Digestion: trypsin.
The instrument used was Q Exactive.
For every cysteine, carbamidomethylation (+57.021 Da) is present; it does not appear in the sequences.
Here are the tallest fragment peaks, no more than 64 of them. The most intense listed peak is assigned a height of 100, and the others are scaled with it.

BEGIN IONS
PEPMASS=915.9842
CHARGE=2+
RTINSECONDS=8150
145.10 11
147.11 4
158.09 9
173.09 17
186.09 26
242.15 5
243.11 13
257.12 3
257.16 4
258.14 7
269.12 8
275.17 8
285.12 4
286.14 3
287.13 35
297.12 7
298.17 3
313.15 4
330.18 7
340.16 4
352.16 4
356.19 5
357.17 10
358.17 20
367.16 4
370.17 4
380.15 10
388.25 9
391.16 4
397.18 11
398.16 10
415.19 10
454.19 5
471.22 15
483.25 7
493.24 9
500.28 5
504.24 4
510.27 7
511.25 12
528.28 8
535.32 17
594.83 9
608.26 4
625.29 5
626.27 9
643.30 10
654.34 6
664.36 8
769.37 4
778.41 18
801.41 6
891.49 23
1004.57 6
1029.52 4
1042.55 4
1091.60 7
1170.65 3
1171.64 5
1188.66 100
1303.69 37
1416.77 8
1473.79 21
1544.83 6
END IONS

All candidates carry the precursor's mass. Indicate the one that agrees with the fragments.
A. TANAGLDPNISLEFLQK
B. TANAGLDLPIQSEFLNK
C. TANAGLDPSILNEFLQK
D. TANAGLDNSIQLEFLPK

Choice C, TANAGLDPSILNEFLQK. Ion matches (b and y): 18 for A, 13 for B, 21 for C and 13 for D.

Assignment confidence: confident
Fragment assignments: 147.11 -> y1, 275.17 -> y2, 388.25 -> y3, 535.32 -> y4, 664.36 -> y5, 778.41 -> y6, 891.49 -> y7, 1004.57 -> y8, 1091.60 -> y9, 1188.66 -> y10, 594.83 -> y10++, 1303.69 -> y11, 1416.77 -> y12, 1473.79 -> y13, 1544.83 -> y14, 173.09 -> b2, 287.13 -> b3, 358.17 -> b4, 415.19 -> b5, 528.28 -> b6, 643.30 -> b7, 257.16 -> y2-H2O, 258.14 -> y2-NH3, 1170.65 -> y10-H2O, 1171.64 -> y10-NH3, 269.12 -> b3-H2O, 340.16 -> b4-H2O, 397.18 -> b5-H2O, 398.16 -> b5-NH3, 510.27 -> b6-H2O, 511.25 -> b6-NH3, 625.29 -> b7-H2O, 626.27 -> b7-NH3, 145.10 -> a2, 330.18 -> a4, 500.28 -> a6, 158.09 -> internal-AN-CO, 186.09 -> internal-AN, 242.15 -> internal-LQ, 243.11 -> internal-NAG, 257.12 -> internal-ANA, 286.14 -> internal-GLD, 298.17 -> internal-PSI, 356.19 -> internal-NAGL, 357.17 -> internal-LNE, 391.16 -> internal-NEF, 504.24 -> internal-LNEF, 654.34 -> internal-PSILNE